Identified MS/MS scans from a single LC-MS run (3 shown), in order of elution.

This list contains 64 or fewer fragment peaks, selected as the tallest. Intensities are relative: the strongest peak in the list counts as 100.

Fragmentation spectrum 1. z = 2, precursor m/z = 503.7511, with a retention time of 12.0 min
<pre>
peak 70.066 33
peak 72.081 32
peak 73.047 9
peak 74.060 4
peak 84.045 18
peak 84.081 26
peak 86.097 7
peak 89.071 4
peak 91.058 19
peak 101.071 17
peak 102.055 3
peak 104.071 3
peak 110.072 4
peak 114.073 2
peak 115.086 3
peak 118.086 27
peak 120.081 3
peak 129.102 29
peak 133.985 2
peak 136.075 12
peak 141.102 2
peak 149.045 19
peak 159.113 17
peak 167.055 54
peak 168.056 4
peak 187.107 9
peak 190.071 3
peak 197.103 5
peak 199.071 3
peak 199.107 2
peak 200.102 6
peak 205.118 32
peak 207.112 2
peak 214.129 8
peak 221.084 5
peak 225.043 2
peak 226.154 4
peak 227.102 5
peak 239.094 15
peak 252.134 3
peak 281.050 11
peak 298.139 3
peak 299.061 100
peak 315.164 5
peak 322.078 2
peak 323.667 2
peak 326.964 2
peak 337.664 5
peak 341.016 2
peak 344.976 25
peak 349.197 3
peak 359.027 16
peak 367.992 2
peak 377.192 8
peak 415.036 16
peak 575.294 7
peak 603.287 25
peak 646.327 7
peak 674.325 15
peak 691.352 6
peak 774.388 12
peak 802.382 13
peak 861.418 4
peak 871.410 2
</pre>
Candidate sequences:
  GRYPEAQSV (95%)
PTMs: none; Calculated monoisotopic mass: 1005.4880 Da; Mass error: -0.3 ppm; Explained intensity: 40%; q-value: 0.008; Source protein: DnaJ homolog subfamily C member 7 (DNAJC7, Q99615)
Matched peaks: 118.086 = y1, 205.118 = y2, 214.129 = b2, 377.192 = b3, 603.287 = b5, 674.325 = b6, 337.664 = b6++, 802.382 = b7, 187.107 = y2-H2O, 315.164 = y3-H2O, 197.103 = b2-NH3, 871.410 = b8-H2O, 349.197 = a3, 575.294 = a5, 646.327 = a6, 774.388 = a7, 298.139 = int. PEA, 70.066 = P immonium, 72.081 = V immonium, 84.045 = E-H2O immonium, 101.071 = Q immonium, 102.055 = E immonium, 136.075 = Y immonium

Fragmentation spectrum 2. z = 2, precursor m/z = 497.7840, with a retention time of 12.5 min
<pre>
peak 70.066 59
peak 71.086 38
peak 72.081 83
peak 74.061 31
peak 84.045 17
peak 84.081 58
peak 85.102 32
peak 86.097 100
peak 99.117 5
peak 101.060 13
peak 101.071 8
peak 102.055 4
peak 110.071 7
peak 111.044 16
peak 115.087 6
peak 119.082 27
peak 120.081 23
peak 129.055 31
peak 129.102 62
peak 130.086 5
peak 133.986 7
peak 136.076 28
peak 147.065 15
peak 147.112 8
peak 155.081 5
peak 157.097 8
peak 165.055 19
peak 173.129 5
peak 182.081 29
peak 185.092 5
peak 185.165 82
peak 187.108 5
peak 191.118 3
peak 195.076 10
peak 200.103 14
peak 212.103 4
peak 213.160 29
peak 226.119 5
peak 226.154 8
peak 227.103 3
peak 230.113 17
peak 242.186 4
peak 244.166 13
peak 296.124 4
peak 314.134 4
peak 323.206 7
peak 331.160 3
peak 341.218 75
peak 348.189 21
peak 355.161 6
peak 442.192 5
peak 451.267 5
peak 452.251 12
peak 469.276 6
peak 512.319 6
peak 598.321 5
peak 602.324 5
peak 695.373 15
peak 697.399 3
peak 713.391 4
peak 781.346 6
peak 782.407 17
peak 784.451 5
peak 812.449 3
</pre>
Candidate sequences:
  LVSPEQPPK (99%)
PTMs: none; Calculated monoisotopic mass: 993.5495 Da; Mass error: +4.0 ppm; Explained intensity: 64%; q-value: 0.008; Source protein: Band 4.1-like protein 2 (EPB41L2, O43491)
Matched peaks: 147.112 = y1, 244.166 = y2, 341.218 = y3, 469.276 = y4, 598.321 = y5, 695.373 = y6, 348.189 = y6++, 782.407 = y7, 213.160 = b2, 129.102 = y1-H2O, 130.086 = y1-NH3, 226.154 = y2-H2O, 323.206 = y3-H2O, 451.267 = y4-H2O, 452.251 = y4-NH3, 185.165 = a2, 157.097 = int. SP-CO, 185.092 = int. SP, 187.108 = int. VS, 226.119 = int. QP, 227.103 = int. PE, 296.124 = int. SPE-H2O, 314.134 = int. SPE, 355.161 = int. PEQ, 442.192 = int. SPEQ, 70.066 = P immonium, 72.081 = V immonium, 84.045 = E-H2O immonium, 84.081 = K-NH3 immonium, 86.097 = L/I immonium, 101.071 = Q immonium, 102.055 = E immonium

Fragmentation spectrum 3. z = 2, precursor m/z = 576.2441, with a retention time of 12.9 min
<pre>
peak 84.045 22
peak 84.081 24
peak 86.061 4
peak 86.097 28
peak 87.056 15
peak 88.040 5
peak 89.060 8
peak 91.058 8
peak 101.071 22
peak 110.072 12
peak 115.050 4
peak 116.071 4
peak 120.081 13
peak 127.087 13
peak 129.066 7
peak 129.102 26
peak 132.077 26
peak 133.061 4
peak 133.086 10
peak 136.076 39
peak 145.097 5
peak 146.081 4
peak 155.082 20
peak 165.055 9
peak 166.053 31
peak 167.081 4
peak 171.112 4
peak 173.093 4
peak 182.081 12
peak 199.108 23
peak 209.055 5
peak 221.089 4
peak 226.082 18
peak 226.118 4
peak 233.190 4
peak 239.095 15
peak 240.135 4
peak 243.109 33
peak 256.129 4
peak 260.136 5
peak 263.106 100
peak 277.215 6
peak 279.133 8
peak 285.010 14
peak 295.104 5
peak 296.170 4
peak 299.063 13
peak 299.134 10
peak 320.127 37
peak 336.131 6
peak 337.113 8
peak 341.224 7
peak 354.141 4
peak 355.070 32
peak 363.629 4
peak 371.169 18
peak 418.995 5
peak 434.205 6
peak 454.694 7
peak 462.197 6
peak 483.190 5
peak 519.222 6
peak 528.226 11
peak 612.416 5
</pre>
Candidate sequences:
  NQQPSNYGPM(+15.99) (95%)
PTMs: oxidation on M10; Calculated monoisotopic mass: 1150.4713 Da; Mass error: +2.0 ppm; Explained intensity: 47%; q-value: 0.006; Source protein: Heterogeneous nuclear ribonucleoproteins A2/B1 (HNRNPA2B1, P22626)
Matched peaks: 166.053 = y1, 263.106 = y2, 320.127 = y3, 483.190 = y4, 243.109 = b2, 371.169 = b3, 199.108 = y2-CH4SO, 256.129 = y3-CH4SO, 226.082 = b2-NH3, 354.141 = b3-NH3, 87.056 = a1, 299.134 = int. PSN, 462.197 = int. PSNY, 519.222 = int. PSNYG, 84.045 = Q-NH3 immonium, 101.071 = Q immonium, 136.076 = Y immonium

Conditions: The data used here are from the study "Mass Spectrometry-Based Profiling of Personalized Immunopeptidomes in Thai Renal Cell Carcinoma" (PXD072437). The sample derives from Homo sapiens. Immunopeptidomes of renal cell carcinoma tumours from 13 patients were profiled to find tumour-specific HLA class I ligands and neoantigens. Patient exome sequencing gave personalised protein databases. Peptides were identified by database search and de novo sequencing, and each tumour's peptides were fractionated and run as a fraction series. Tissue pulverised and lysed; HLA class I complexes immunopurified with W6/32 antibody on Protein G; peptides eluted in 10% acetic acid; offline RP-HPLC into 11 pooled fractions; nano LC-MS/MS on Q Exactive, label-free. The sample: material: kidney tumour tissue; clinical group: renal cell carcinoma; extract: HLA class I immunopeptides (W6/32 immunoprecipitation); fraction: 11. Sample preparation did not include digestion with a protease. Instrument for these spectra: Q Exactive HF.